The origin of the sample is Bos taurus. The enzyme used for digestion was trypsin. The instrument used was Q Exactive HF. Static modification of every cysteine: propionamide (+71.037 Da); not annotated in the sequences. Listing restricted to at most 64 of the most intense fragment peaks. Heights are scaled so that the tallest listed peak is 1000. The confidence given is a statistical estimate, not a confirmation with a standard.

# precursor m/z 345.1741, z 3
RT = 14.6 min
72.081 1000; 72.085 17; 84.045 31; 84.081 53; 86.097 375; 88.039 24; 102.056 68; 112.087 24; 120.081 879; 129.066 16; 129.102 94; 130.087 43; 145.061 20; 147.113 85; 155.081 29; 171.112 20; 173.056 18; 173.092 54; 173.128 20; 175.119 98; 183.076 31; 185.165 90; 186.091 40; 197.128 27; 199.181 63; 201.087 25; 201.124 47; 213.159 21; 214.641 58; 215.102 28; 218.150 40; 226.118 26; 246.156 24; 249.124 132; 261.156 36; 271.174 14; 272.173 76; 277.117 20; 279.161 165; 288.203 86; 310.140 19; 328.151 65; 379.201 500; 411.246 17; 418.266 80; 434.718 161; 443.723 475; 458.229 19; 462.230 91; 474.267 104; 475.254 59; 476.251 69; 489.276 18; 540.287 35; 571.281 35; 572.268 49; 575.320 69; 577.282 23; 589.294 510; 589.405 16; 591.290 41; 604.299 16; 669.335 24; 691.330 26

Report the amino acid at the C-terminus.
R = arginine.

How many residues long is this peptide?
The peptide is 8 residues long.

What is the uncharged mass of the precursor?
A neutral mass of 1032.500 Da follows from (m/z − 1.00728) × 3.

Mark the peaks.
175.119 -> y1 +R, 272.173 -> y2 +P, 214.641 -> y3(2+) +R, 279.161 -> y4(2+) +E, 379.201 -> y6(2+) +AE, 443.723 -> y7(2+) +E, 277.117 -> b2 +FE, 411.246 -> y3-17, 540.287 -> y4-17, 669.335 -> y5-17, 434.718 -> y7-18(2+), 249.124 -> a2, 173.092 -> int EA-28, 183.076 -> int EA-18, 201.087 -> int EA, 84.045 -> immonium E-18, 102.056 -> immonium E, 112.087 -> immonium R-17, 120.081 -> immonium F

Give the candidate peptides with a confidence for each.
FEAEERPR
Posterior probability: 0.99

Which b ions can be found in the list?
b2.